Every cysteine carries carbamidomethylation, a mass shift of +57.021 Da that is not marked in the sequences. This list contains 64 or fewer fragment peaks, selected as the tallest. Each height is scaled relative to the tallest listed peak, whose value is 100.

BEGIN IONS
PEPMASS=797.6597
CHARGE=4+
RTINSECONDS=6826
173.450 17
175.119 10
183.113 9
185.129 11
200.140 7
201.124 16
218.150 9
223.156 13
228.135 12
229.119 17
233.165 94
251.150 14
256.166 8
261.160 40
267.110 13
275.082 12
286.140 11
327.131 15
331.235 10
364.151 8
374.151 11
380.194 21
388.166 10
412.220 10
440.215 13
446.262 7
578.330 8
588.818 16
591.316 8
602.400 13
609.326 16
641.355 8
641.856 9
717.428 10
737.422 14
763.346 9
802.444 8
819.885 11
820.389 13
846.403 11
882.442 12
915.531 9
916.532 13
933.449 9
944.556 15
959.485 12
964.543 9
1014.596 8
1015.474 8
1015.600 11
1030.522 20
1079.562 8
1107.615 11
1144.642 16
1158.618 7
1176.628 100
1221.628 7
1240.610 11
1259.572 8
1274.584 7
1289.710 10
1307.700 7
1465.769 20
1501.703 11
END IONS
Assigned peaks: y2 = 218.150, y3 = 331.235, y4 = 446.262, y5 = 609.326, y6 = 737.422, y8 = 964.543, y10 = 1176.628, y10++ = 588.818, y11 = 1289.710, b2 = 261.160, y2-H2O = 200.140, y2-NH3 = 201.124, y5-H2O = 591.316, y10-H2O = 1158.618, b10-NH3 = 1274.584, a2 = 233.165, LA internal = 185.129, HI-CO internal = 223.156, LN internal = 228.135, EV internal = 229.119, HI internal = 251.150, EH internal = 267.110, NC internal = 275.082, PDN internal = 327.131, NCV internal = 374.151, LEH internal = 380.194, LNC internal = 388.166, IPDN internal = 440.215
Ranking:
1) FLLNCVWDKDEVLEHIPDNIKYDLAK: 0.90
Explained intensity: 58%
Protein match: Pyruvate synthase (nifJ, D5RDA3)
Protein positions: 511-536

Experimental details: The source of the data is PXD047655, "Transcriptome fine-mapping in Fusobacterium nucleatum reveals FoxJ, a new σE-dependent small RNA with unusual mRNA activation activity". The sample under study is from Fusobacterium nucleatum subsp. nucleatum ATCC 23726. The study maps transcript 5' and 3' ends in Fusobacterium nucleatum and characterises FoxJ, a sigma E-dependent small RNA. Proteomics compared cells overexpressing FoxJ from a plasmid with empty-plasmid controls, by analysis of an excised SDS gel band and by label-free total proteome analysis. Protease: trypsin. Instrument used: Orbitrap Fusion. Fragmentation used: HCD.